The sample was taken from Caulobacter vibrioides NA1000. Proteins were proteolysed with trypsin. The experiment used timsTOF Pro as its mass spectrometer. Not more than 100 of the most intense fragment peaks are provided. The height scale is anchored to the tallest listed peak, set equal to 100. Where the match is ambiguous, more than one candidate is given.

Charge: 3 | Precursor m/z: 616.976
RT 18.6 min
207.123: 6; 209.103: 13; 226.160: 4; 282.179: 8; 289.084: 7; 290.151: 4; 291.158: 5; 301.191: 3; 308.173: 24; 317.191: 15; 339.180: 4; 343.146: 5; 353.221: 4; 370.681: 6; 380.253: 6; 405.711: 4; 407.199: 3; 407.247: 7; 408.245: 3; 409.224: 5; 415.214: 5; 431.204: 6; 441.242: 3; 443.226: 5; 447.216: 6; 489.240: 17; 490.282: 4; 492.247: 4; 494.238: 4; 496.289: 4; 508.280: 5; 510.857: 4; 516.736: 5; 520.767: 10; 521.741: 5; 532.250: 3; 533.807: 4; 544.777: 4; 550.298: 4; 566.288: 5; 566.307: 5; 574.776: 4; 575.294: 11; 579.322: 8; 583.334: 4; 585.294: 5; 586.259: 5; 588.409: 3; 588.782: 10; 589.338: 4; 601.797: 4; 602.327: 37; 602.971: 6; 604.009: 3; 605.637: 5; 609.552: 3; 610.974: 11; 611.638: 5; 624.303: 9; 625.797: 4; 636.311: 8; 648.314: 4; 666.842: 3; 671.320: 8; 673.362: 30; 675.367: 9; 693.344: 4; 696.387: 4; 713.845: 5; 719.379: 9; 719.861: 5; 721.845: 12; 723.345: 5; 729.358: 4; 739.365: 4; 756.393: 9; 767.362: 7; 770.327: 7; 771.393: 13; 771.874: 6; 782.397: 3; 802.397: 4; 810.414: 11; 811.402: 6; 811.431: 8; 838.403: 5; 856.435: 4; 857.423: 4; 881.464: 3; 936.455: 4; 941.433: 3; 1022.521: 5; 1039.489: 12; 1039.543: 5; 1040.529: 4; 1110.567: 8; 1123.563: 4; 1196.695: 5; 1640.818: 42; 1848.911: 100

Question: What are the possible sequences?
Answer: HAVVTAC(cam)ATGAHAIGDAAR [0.99]

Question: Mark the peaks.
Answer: 1848.911 -> precursor; 1640.818 -> y_17; 602.327 -> y_6; 673.362 -> y_7; 308.173 -> b_3; 489.240 -> y_5; 317.191 -> y_3; 209.103 -> b_2; 771.393 -> y_16++; 721.845 -> y_15++; 1039.489 -> b_11; 610.974 -> precursor-H2O+++; 810.414 -> y_8; 588.782 -> b_12++; 624.303 -> b_13++; 1110.567 -> y_12; 671.320 -> y_14++; 579.322 -> b_6; 407.247 -> b_4; 447.216 -> b_9-H2O++; 1039.543 -> y_11; 508.280 -> b_5; 585.294 -> y_6-NH3; 1022.521 -> y_11-NH3; 802.397 -> b_17++; 856.435 -> y_18++; 490.282 -> b_5-H2O; 739.365 -> b_7; 405.711 -> y_8++; 441.242 -> y_9++; 881.464 -> y_9

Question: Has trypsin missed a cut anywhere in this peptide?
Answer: No site was missed.